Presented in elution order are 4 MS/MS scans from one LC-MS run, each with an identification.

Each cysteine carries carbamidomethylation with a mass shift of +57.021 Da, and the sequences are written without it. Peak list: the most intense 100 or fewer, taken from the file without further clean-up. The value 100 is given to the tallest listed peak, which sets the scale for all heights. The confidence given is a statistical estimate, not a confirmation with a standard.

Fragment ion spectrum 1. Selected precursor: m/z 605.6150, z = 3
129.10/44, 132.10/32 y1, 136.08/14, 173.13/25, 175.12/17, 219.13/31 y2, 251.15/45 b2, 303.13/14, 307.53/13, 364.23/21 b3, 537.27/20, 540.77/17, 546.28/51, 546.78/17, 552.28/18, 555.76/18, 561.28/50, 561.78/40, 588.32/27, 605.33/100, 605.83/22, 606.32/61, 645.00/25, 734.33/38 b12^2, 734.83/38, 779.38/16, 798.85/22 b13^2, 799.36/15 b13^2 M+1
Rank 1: LHLEM(+15.99)NANRQEDESI (90%)
Molecular formula: C73H119N23O29S
Precursor mass error: -1.8 ppm
Share of listed intensity explained: 24%
Source protein: Protein-arginine kinase (mcsB, A0ABM5M3K4)

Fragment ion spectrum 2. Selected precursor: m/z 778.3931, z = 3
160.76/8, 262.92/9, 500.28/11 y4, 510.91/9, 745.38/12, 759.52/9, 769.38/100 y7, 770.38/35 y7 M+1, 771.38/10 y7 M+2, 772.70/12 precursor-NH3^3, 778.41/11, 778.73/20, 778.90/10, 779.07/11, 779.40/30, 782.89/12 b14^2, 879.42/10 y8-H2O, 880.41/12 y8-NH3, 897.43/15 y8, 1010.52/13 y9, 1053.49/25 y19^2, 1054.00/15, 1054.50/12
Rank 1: VKGDSIDYSKTEIQPGDEVPR (90%)
Molecular formula: C100H161N27O37
Precursor mass error: +1.2 ppm
Share of listed intensity explained: 62%
Source protein: tRNA uridine 5-carboxymethylaminomethyl modification enzyme MnmG (mnmG, A0ABM5M390)

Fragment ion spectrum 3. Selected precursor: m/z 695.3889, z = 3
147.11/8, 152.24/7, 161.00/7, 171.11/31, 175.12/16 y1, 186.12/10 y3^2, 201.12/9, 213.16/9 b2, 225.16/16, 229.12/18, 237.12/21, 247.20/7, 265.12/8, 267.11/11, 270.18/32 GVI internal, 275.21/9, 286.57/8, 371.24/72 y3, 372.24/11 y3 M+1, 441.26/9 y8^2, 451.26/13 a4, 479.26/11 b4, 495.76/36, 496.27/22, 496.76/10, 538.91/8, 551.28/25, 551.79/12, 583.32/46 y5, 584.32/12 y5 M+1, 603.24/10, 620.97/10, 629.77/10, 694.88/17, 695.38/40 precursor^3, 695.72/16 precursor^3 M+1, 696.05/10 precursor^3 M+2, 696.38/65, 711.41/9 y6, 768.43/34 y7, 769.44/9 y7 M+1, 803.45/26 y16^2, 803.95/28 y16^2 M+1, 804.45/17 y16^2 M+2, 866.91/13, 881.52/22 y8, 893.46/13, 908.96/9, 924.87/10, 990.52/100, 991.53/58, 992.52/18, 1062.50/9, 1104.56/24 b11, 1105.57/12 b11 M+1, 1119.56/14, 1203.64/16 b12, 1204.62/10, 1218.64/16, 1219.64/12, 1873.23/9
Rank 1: LVEHPSIAEAGVIGKPDPVR (90%)
Molecular formula: C93H154N26O28
Precursor mass error: +1.1 ppm
Share of listed intensity explained: 43%
Source protein: acetate--CoA ligase (BATR1942_12650, A0ABM5M020)

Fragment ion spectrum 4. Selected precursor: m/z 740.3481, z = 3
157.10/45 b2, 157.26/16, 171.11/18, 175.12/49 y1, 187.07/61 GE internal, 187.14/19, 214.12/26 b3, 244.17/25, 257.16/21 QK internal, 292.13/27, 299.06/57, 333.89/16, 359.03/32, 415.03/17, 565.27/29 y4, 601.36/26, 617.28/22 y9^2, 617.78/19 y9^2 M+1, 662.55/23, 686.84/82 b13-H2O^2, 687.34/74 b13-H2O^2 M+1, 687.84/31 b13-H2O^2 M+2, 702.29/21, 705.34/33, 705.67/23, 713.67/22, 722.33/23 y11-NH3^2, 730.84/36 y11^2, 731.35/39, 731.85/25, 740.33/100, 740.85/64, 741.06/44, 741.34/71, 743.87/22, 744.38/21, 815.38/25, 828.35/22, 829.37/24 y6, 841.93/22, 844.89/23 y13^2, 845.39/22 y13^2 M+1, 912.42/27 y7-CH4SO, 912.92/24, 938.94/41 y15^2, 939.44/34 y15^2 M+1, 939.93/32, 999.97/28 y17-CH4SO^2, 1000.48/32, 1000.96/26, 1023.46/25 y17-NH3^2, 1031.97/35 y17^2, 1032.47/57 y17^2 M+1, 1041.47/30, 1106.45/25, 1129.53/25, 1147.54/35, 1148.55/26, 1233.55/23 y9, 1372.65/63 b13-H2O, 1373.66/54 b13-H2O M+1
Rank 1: GVGESTDIVQKEM(+15.99)YTFQDR (99%)
Molecular formula: C94H147N25O35S
Precursor mass error: +0.6 ppm
Share of listed intensity explained: 47%
Source protein: Histidine--tRNA ligase (hisS, A0ABM5LZI4)

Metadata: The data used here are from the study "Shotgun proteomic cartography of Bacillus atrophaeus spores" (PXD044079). The biological source of the sample is Bacillus atrophaeus ATCC 9372. Shotgun proteomics was used to catalogue the proteome of Bacillus atrophaeus spores, a biological indicator used to test decontamination procedures. Four spore protein samples were analysed. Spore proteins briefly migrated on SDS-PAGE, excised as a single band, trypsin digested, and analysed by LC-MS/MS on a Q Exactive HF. Sample details: strain: ATCC 9372; material: spores; extract: SDS-PAGE single band, trypsin digest. Proteolysis was carried out with trypsin. Measurements were performed with Q Exactive HF as the instrument.